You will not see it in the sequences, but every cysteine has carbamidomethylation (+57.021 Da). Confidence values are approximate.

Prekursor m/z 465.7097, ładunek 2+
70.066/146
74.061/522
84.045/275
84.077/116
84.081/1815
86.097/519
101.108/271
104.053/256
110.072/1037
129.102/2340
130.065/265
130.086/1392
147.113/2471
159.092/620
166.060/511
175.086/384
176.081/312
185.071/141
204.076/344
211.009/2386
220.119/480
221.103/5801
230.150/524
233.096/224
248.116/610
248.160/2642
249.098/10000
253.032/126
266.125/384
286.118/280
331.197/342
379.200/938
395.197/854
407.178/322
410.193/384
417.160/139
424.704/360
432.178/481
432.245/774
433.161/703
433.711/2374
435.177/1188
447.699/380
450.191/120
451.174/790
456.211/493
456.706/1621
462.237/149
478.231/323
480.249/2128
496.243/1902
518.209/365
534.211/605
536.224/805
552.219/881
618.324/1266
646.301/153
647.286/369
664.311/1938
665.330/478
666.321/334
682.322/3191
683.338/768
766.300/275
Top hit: (-17.03)-QHWTM(+15.99)TK
ID confidence: 0.85
Not ruled out: (-17.03)-QHW(+15.99)TMTK - 0.10
Modifications: cyclisation to pyroglutamate on the N-terminus and oxidation on M5
Formula: C41H59N11O12S
Error: -1.8 ppm
Backbone bonds with an ion: 6 of 6
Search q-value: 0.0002
From protein: Transcription intermediary factor 1-beta (TRIM28, Q13263)
Residues: 331-337
Measured neutral mass: 929.405 Da
Interpreted peaks, taking the likeliest candidate:
  74.061 imm T
  84.045 a1+
  84.081 imm K-NH3
  101.108 imm K
  104.053 imm M
  110.072 imm H
  129.102 y1-H2O+
  130.086 y1-NH3+
  147.113 y1+
  159.092 imm W
  221.103 a2+
  230.150 y2-H2O+
  248.160 y2+
  249.098 b2+
  331.197 y3-CH4SO+
  395.197 y3+
  407.178 a3+
  410.193 y6++
  432.245 y4-CH4SO+
  433.711 precursor-CH4SO++
  435.177 b3+
  456.706 precursor-H2O++
  478.231 y4-H2O+
  496.243 y4+
  518.209 b4-H2O+
  536.224 b4+
  618.324 y5-CH4SO+
  664.311 y5-H2O+
  682.322 y5+
  766.300 b6-H2O+

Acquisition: This sample is of Homo sapiens origin. The sample: strain: HEK293T; material: cells; genotype: FLAG-KAP1 overexpression. Cleaved with trypsin. Spectra were acquired by HCD fragmentation; the instrument was Q Exactive.